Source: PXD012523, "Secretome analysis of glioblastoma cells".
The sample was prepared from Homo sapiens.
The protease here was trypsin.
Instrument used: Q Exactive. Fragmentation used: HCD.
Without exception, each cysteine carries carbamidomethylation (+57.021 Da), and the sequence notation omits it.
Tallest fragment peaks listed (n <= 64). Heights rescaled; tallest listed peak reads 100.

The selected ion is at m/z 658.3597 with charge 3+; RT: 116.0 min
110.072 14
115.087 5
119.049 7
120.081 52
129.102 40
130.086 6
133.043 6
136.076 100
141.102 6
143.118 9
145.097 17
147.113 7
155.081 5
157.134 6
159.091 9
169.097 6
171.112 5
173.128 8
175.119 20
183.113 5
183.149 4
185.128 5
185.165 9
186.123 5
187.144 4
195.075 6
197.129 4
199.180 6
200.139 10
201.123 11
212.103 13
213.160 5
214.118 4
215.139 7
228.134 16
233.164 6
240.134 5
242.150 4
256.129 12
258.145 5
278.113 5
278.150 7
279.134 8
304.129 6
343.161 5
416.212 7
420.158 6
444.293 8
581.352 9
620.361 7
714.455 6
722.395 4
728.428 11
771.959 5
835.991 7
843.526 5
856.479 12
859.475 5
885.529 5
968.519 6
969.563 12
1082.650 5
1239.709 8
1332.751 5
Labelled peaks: 110.072 [imm H] | 120.081 [imm F] | 136.076 [imm Y] | 143.118 [internal-GL-CO] | 171.112 [internal-GL] | 175.119 [y1] | 185.165 [internal-LV-CO] | 213.160 [internal-LV] | 228.134 [a2] | 240.134 [internal-SGL-H2O] | 242.150 [internal-LQ] | 256.129 [b2] | 258.145 [internal-SGL] | 343.161 [b3] | 444.293 [y4] | 581.352 [y5] | 722.395 [y12-NH3^2] | 728.428 [y6] | 856.479 [y7] | 859.475 [y15^2] | 969.563 [y8] | 1082.650 [y9] | 1332.751 [y11]
Peptide call: [Delta:H(2)C(2)]-TQSGLQSYLLQFHGLVR
Conf.: probable
Source protein: Endothelial protein C receptor (PROCR, Q9UNN8)
Position in protein: 82-98
Organism: Homo sapiens
Stretches of unproven order: T1-Q2, G4-Q6, S7-Y8, G14-V16